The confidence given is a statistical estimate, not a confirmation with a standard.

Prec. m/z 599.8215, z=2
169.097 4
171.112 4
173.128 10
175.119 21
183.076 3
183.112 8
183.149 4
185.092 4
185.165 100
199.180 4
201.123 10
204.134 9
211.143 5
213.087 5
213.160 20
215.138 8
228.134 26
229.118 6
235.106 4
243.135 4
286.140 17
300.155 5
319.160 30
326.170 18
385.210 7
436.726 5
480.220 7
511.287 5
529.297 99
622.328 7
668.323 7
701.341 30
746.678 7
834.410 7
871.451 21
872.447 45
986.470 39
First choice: VIDGLGDPIDGK
Reliability: confident, 99%
Not ruled out: none close
PTMs: none; Molecular formula: C52H87N13O19; Monoisotopic mass: 1197.6241 Da; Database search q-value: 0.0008; Order not shown by the fragments: V1-I2, G6-D7, P8-I9, G11-K12
Peak labels: 185.165 = a2, 529.297 = y5, 986.470 = y10, 701.341 = y7, 319.160 = y3, 228.134 = internal GLG, 871.451 = y9, 213.160 = b2, 326.170 = internal DPI, 286.140 = internal IDG, 201.123 = internal ID-CO, 204.134 = y2, 385.210 = b4, 229.118 = internal ID, 213.087 = internal DP, 511.287 = y5-H2O, 211.143 = internal PI, 171.112 = internal GL, 183.149 = internal PI-CO, 185.092 = internal DP-CO

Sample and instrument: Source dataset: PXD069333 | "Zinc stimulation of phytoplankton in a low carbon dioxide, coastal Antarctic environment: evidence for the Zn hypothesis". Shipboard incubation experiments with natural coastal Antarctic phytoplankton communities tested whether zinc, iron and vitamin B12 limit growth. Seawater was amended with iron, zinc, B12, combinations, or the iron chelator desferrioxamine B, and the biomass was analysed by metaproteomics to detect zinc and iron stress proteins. Enzymatic digestion was performed using trypsin. For these measurements the instrument was Orbitrap Fusion.